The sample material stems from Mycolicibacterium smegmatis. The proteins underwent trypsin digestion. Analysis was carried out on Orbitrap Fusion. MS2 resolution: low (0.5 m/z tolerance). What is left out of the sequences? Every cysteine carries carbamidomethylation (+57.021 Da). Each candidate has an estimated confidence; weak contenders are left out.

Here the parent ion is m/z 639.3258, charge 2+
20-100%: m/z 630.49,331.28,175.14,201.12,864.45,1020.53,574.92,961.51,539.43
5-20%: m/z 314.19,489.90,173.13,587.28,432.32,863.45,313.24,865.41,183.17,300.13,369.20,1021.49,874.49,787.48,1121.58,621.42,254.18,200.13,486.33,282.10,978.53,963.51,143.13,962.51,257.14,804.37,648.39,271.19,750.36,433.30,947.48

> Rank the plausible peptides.
EAVSSSLTGDRR (99%)

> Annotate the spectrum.
173.13 is a2 | 175.14 is y1 | 183.17 is b2-18 | 201.12 is b2 | 282.10 is b3-18 | 300.13 is b3 | 313.24 is y2-18 | 314.19 is y2-17 | 331.28 is y2 | 369.20 is b4-18 | 486.33 is y4-17 | 489.90 is y9(2+) | 539.43 is y10(2+) | 574.92 is y11(2+) | 587.28 is y5-17 | 630.49 is p-18(2+) | 787.48 is y7-17 | 874.49 is y8-17 | 947.48 is b10 | 961.51 is y9-17 | 962.51 is y9-17 isotope | 978.53 is y9

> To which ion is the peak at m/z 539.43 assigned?
The peak at m/z 539.43 is y10(2+): the last 10 residues (VSSSLTGDRR), charge 2+.

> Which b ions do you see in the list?
b2, b3 and b10.

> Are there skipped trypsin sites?
1 missed: after R11.

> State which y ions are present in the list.
y1, y2, y9, y10 and y11.